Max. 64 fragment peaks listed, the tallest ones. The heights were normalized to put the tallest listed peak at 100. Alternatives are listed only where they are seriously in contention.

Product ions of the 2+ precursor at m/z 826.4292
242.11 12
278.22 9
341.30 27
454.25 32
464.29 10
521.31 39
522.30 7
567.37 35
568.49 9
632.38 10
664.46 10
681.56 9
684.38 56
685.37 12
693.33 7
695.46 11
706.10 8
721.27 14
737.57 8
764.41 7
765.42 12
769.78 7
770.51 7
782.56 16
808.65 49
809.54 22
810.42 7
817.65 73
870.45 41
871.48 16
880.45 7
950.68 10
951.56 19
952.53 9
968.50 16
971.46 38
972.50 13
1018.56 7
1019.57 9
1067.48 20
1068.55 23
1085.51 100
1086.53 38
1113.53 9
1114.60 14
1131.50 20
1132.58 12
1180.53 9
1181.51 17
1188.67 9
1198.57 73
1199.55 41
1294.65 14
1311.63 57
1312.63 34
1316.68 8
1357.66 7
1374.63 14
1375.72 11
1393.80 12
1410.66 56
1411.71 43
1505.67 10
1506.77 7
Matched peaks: y9 = 1085.51, precursor-H2O++ = 817.65, y10 = 1198.57, y11 = 1311.63, y12 = 1410.66, y6 = 684.38, y12 iso1 = 1411.71, y7 = 870.45, y10 iso1 = 1199.55, y5 = 521.31, y8 = 971.46, y9 iso1 = 1086.53, b5 = 567.37, y11 iso1 = 1312.63, b4 = 454.25, b3 = 341.30, y9-NH3 = 1068.55, b9 = 1131.50, y9-H2O = 1067.48, b8-NH3 = 951.56, y10-NH3 = 1181.51, b8 = 968.50, b7 = 782.56, y7 iso1 = 871.48, b9-NH3 = 1114.60, y11-NH3 = 1294.65, b12 = 1374.63, y8 iso1 = 972.50, b7-NH3 = 765.42, y6 iso1 = 685.37, b9 iso1 = 1132.58, b2 = 242.11, b12 iso1 = 1375.72, b13 = 1505.67, b6-NH3 = 664.46, y4 = 464.29, b8-H2O = 950.68, b5 iso1 = 568.49, b8-NH3 iso1 = 952.53, y10-H2O = 1180.53, b9-H2O = 1113.53, b10 = 1188.67, b6 = 681.56, y2 = 278.22, y12++ = 706.10, b7-H2O = 764.41, y5 iso1 = 522.30, b13 iso1 = 1506.77, y13++ = 769.78, b12-NH3 = 1357.66
Ranked matches: {"IQVILNTWYGGEMK": 0.99}
Calculated mass: 1650.8440 Da
Share of listed intensity explained: 87%
Bond coverage: 12 of 13
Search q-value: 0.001
Stretches of unproven order: G11-E12

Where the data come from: The sample was taken from Bacteroides thetaiotaomicron. Sample details: strain: 3731. Cleaved with trypsin. Instrument for these spectra: LTQ Orbitrap Classic. MS2 resolution: low (0.5 m/z tolerance).